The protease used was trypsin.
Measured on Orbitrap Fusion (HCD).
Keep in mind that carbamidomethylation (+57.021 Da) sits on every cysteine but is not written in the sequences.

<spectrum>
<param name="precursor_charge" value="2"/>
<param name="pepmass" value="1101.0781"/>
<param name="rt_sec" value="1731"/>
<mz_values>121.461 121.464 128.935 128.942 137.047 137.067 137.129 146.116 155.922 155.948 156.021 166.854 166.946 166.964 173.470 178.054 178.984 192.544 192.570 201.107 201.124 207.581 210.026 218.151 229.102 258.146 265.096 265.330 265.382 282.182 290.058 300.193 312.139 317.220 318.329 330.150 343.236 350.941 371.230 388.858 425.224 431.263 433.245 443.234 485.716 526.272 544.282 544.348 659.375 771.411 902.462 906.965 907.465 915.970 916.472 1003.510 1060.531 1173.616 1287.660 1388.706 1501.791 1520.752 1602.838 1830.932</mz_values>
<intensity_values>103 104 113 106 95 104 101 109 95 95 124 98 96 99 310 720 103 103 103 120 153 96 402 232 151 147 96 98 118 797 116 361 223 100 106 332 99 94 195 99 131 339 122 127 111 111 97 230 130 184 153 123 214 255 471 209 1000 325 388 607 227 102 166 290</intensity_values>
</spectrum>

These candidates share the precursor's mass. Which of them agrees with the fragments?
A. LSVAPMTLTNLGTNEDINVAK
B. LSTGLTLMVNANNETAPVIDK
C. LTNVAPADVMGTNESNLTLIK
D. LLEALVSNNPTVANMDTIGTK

Candidate A, LSVAPMTLTNLGTNEDINVAK. Series b and y, matched ions: 18 for A, 1 for B, 0 for C and 0 for D.

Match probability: 0.99
Assignments: 218.151 is y_2 +AK, 317.220 is y_3 +V, 431.263 is y_4 +N, 544.348 is y_5 +I, 659.375 is y_6 +D, 902.462 is y_8 +NE, 1003.510 is y_9 +T, 1060.531 is y_10 +G, 1173.616 is y_11 +L, 1287.660 is y_12 +N, 1388.706 is y_13 +T, 1501.791 is y_14 +L, 1602.838 is y_15 +T, 1830.932 is y_17 +PM, 915.970 is y_17(2+), 201.124 is b_2 +LS, 300.193 is b_3 +V, 371.230 is b_4 +A, 906.965 is y_17-H2O(2+), 907.465 is y_17-NH3(2+), 282.182 is b_3-H2O, 343.236 is a_4, 201.107 is PM-CO internal, 229.102 is PM internal, 258.146 is SVA internal, 312.139 is PMT-H2O internal, 330.150 is PMT internal, 443.234 is PMTL internal, 544.282 is PMTLT internal, 916.472 is y_17(2+)+i